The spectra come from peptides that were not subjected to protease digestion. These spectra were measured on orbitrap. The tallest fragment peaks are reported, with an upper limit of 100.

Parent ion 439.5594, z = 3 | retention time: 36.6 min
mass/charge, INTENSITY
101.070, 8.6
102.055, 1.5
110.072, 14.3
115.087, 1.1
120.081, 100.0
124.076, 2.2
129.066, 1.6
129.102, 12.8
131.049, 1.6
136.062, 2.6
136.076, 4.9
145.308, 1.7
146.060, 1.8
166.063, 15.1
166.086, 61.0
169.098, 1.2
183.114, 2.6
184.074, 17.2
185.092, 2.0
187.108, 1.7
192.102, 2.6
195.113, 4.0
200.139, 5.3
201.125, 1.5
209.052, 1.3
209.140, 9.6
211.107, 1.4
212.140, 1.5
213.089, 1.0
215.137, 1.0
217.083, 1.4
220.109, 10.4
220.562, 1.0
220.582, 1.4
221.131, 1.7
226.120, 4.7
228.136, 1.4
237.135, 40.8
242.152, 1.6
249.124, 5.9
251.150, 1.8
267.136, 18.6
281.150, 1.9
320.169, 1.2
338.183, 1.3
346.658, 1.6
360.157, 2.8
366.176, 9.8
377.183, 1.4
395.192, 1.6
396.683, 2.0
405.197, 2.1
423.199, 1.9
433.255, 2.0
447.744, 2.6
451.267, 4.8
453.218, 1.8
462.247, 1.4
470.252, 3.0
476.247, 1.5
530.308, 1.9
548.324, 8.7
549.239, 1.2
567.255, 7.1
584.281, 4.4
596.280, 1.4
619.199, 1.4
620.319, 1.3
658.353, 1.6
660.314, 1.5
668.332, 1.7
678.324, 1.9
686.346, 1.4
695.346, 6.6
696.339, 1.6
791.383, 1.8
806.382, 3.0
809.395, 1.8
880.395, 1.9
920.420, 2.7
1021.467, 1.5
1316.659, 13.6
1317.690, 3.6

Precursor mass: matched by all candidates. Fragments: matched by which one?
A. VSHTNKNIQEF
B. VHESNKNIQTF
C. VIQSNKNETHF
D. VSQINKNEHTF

B (VHESNKNIQTF). Series b and y, matched ions: 3 for A, 10 for B, 1 for C and 3 for D.

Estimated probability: 0.99
Ion assignments:
166.086 y1+
267.136 y2+
395.192 y3+
476.247 y8++
237.135 b2+
366.176 b3+
567.255 b5+
695.346 b6+
809.395 b7+
405.197 b7++
249.124 y2-H2O+
377.183 y3-H2O+
549.239 b5-H2O+
678.324 b6-NH3+
791.383 b7-H2O+
396.683 b7-NH3++
209.140 a2+
338.183 a3+
1316.659 parent+
200.139 int. NI-CO
217.083 int. ES
228.136 int. NI
242.152 int. IQ
101.070 immonium Q
102.055 immonium E
110.072 immonium H
120.081 immonium F